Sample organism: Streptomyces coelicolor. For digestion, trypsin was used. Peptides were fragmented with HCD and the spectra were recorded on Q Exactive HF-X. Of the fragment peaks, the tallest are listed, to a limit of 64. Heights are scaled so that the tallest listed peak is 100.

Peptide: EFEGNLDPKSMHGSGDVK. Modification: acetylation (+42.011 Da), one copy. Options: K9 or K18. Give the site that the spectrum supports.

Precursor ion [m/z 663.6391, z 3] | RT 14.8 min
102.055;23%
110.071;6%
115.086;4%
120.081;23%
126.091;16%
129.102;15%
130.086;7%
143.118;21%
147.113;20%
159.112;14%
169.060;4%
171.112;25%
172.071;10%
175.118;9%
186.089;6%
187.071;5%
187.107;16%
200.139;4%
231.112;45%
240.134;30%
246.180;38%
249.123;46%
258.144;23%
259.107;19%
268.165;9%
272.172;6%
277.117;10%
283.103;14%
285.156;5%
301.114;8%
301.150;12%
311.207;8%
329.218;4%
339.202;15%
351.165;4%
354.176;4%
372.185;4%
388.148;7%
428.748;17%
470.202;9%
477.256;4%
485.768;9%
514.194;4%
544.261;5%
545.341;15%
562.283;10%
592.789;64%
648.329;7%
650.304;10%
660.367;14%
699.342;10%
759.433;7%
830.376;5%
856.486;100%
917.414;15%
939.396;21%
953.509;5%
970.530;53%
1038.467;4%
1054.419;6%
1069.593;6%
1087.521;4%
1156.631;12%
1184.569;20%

A fit to y(1) at 147.113, y(2) at 246.180 and y(9) at 917.414 is obtained with K9 and not with K18. Modification site K9, peptide EFEGNLDPK(ac)SMHGSGDVK.

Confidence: 99%
Assignments:
- 102.055: a(1)
- 110.071: Imm-H
- 120.081: Imm-F
- 126.091: Imm-K(ac)-NH3
- 129.102: y(1)-H2O
- 130.086: y(1)-NH3
- 143.118: Imm-K(ac)
- 147.113: y(1)
- 246.180: y(2)
- 249.123: a(2)
- 259.107: b(2)-H2O
- 277.117: b(2)
- 283.103: int(EGN-H2O)
- 285.156: int(GNL)
- 301.114: int(EGN)
- 388.148: b(3)-H2O
- 544.261: y(10)²⁺
- 562.283: y(6)
- 592.789: y(11)²⁺
- 650.304: y(12)²⁺
- 699.342: y(7)
- 830.376: y(8)
- 917.414: y(9)
- 1087.521: y(10)
- 1184.569: y(11)